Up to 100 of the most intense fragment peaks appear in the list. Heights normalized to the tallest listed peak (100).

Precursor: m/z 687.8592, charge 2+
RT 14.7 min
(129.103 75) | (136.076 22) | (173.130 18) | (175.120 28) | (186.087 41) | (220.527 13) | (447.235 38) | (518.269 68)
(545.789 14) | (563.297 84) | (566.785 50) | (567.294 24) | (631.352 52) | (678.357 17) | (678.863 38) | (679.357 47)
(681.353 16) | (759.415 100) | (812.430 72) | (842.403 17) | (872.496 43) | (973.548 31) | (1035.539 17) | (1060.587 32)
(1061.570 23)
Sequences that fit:
  ANESTIQLAAGSGR [firm]
PTMs: none
Monoisotopic mass: 1373.6899 Da
Error: +10.1 ppm
Intensity explained: 48%
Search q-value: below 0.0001
Source protein: Prenylated flavin chaperone LpdD-like domain-containing protein (DEACI_2492, A0A8S0VXE2)
Protein's organism: Acididesulfobacillus acetoxydans
Order not fixed by the main ion series: A1-N2, A10-G13
Assignments: 759.415 is y8, 518.269 is y6, 631.352 is y7, 872.496 is y9, 186.087 is b2, 447.235 is y5, 678.863 is prec-H2O++, 1060.587 is y11, 973.548 is y10, 175.120 is y1

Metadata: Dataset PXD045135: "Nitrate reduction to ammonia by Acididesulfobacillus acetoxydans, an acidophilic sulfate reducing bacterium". The sample material stems from Acididesulfobacillus acetoxydans. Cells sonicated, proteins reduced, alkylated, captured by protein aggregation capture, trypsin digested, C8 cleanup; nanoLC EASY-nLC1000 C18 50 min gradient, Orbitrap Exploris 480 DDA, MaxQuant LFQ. Sample details: strain: DSM 29876; material: cells; medium: anoxic basal medium with glycerol and yeast extract; time: mid-exponential phase; treatment: sulfate as electron acceptor (20 mM sulfate). Protein digestion was performed with trypsin. The mass spectrometer used was Orbitrap Exploris 480, with HCD as the fragmentation method.